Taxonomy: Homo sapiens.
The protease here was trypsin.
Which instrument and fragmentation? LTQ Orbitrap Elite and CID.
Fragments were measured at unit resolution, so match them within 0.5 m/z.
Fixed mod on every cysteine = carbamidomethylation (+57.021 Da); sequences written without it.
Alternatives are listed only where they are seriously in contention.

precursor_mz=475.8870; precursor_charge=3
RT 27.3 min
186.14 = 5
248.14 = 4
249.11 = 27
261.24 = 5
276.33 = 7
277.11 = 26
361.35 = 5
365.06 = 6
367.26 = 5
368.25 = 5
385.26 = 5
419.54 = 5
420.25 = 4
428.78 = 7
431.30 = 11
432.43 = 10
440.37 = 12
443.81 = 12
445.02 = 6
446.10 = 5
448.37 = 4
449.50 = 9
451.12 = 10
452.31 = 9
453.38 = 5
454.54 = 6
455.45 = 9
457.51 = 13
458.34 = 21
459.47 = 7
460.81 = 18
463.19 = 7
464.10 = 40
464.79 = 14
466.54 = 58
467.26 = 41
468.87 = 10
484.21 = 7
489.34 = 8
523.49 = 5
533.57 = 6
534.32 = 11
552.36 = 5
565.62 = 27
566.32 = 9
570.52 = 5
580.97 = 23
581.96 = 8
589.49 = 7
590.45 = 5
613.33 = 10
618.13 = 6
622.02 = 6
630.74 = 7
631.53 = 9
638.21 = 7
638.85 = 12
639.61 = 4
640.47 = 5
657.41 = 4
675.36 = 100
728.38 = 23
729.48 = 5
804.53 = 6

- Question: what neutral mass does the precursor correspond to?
  A neutral mass of 1424.639 Da follows from (m/z − 1.00728) × 3.

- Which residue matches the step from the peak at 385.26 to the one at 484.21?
  Delta = 98.95; match: valine (V) (residue mass 99.07).

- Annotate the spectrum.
  248.14 [y2] | 385.26 [y3] | 484.21 [y4] | 613.33 [y5] | 728.38 [y6] | 428.78 [y7++] | 565.62 [y10++] | 467.26 [y4-NH3] | 451.12 [b4-H2O] | 580.97 [b10-H2O++] | 729.48 [y6 M+1]

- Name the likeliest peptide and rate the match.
  [Formyl]-HMATTQDEVHTK (confidence 0.85) / none of these (confidence 0.15)